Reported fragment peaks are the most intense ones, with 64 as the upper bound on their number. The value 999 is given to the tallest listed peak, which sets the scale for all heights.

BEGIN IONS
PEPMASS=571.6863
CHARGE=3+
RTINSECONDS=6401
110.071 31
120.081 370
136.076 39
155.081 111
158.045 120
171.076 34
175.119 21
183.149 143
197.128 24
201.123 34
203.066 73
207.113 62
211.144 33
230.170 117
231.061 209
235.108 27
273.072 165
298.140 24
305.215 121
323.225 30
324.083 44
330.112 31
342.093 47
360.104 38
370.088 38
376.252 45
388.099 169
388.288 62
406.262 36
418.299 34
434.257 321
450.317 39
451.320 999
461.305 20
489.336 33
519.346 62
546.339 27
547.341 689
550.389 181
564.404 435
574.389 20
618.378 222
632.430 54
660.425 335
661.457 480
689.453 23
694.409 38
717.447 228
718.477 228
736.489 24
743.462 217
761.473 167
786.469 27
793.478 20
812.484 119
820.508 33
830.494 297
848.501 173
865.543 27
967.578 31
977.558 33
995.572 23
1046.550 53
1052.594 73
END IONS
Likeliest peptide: [+304.2071]-ELLTSFGPLK[+304.2071] (almost certain, 99%)
Mods: a TMTpro tag on the N-terminus and a TMTpro tag on K10 | Chemical formula: C68[13C]14H135N13[15N]4O21 | Monoisotopic mass: 1712.0370 Da | Intensity explained: 69% | Backbone bonds with an ion: 9 of 9 | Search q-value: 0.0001 | Species: Mus musculus | Neutral mass: 1712.037 Da | Order not fixed by the main ion series: none
Fragment annotation: 451.320: y1, 564.404: y2, 661.457: y3, 718.477: y4, 865.543: y5, 434.257: b1, 547.341: b2, 660.425: b3, 761.473: b4, 848.501: b5, 995.572: b6, 1052.594: b7, 743.462: b4-18, 830.494: b5-18, 977.558: b6-18, 406.262: a1, 519.346: a2, 632.430: a3, 820.508: a5, 967.578: a6, 155.081: internal GP, 183.149: internal PL-28, 207.113: internal SF-28, 211.144: internal PL, 235.108: internal SF, 120.081: immonium F, 305.215: whole tag

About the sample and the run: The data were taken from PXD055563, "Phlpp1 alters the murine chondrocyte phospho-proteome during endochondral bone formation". Material from Mus musculus was analysed. Recorded for this sample: material: chondrocytes; extract: total protein (unenriched); fraction: 08. Digestion was done with trypsin. Source instrument: Orbitrap Fusion Lumos.